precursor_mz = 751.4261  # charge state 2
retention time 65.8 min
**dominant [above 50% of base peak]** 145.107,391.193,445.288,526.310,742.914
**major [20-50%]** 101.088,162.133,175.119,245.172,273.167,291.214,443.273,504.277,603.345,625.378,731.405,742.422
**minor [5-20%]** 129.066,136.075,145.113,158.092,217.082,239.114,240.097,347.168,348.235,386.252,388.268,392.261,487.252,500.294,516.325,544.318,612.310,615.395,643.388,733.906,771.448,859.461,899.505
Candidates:
  [iTRAQ4plex]-QLGTVQQVISER (confidence 99%)
Modified residues: an iTRAQ 4-plex tag on the N-terminus
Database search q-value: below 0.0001
Residues the ladder does not order: S10-E11
Peak annotations: tag ion 145.107, y1-NH3 158.092, y1 175.119, internal SE 217.082, a1 245.172, b1 273.167, b2 386.252, y3 391.193, b3 443.273, y4-NH3 487.252, y4 504.277, a4 516.325, b4-H2O 526.310, b4 544.318, y5 603.345, a5 615.395, b5-H2O 625.378, b5 643.388, y6 731.405, parent-H2O^2+ 742.422, parent-NH3^2+ 742.914, b6 771.448, y7 859.461, b7 899.505

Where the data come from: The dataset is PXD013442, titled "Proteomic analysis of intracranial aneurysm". Source species: Homo sapiens. Sample details: material: brain vessel tissue; groups in itraq mix: control and three intracranial aneurysm subgroups (pooled). Proteins were digested with trypsin. The fragmentation method was HCD, and the measurements were made on LTQ Orbitrap.